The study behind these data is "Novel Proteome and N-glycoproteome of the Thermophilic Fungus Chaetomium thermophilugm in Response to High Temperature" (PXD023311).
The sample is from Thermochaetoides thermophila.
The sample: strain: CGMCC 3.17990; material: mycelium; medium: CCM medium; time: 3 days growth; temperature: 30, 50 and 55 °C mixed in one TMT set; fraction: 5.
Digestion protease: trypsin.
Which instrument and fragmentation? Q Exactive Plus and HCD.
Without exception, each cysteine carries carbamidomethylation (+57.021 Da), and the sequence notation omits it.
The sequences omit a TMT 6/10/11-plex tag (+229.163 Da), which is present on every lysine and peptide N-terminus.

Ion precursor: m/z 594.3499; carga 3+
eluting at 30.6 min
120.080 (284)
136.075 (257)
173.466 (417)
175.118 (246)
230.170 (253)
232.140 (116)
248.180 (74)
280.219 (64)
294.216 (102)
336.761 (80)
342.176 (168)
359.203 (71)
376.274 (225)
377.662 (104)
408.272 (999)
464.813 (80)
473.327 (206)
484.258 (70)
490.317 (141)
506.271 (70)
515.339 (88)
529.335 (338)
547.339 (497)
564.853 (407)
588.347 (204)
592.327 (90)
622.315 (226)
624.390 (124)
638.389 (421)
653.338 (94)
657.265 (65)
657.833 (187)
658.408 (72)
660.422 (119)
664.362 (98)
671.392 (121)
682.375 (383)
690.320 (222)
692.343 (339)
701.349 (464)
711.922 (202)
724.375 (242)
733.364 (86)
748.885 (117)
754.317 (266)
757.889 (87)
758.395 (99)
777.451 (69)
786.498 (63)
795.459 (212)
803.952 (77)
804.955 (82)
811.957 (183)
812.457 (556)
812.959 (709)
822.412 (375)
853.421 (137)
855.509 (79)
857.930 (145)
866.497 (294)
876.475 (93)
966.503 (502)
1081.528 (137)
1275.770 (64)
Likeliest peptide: KIDIEAFFPSR (confident, 99%)
Mods: only the fixed ones | Error: -0.6 ppm | Matched intensity: 37% | Cleavages seen: 9 of 10 | Taxon: Chaetomium thermophilum | Neutral mass: 1780.028 Da | Residues whose order the peaks leave open: P9-S10
Peaks accounted for: F immonium at 120.08 | y1 at 175.12 | cleaved tag at 230.17 | b1 2+ at 294.22 | y3-NH3 at 342.18 | y3 at 359.20 | b3 2+ at 408.27 | b4 2+ at 464.81 | y4 at 506.27 | b5 2+ at 529.34 | b6 2+ at 564.85 | prec-H2O 3+ at 588.35 | b7 2+ at 638.39 | y5 at 653.34 | b8 2+ at 711.92 | y6 at 724.38 | y7 at 853.42 | y8 at 966.50 | y9 at 1081.53 | b7 at 1275.77